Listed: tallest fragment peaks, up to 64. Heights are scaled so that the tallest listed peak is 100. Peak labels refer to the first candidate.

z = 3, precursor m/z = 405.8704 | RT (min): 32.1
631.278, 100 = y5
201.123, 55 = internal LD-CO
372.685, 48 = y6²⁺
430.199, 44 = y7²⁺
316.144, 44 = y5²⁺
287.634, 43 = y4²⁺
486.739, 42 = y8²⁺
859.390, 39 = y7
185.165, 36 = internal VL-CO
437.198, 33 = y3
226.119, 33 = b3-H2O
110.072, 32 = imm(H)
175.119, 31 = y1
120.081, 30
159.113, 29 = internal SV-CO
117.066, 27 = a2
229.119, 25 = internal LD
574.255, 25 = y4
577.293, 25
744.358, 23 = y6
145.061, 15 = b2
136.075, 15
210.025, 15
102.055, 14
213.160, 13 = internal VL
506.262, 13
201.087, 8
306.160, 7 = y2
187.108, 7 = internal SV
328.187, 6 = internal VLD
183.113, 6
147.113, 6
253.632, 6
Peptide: GSVLDIGHMMR
Confidence: confident, 99%
PTMs: none; Formula: C50H86N16O15S2; Precursor mass error: -0.5 ppm; Matched intensity: 85%; Bond coverage: 9 of 10; From protein: Uncharacterized protein (BN1205_006250, B6KGM1); Neutral mass: 1214.589 Da

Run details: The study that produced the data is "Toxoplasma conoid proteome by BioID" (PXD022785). Taxon: Toxoplasma gondii RH. Experimental condition: strain: RH Δku80 TATi; material: tachyzoites; treatment: biotin; dose: 150 µM; time: 24 h; medium: ED1 medium in human foreskin fibroblasts; extract: streptavidin pulldown. Digestion of the proteins employed trypsin. These spectra were measured on Q Exactive.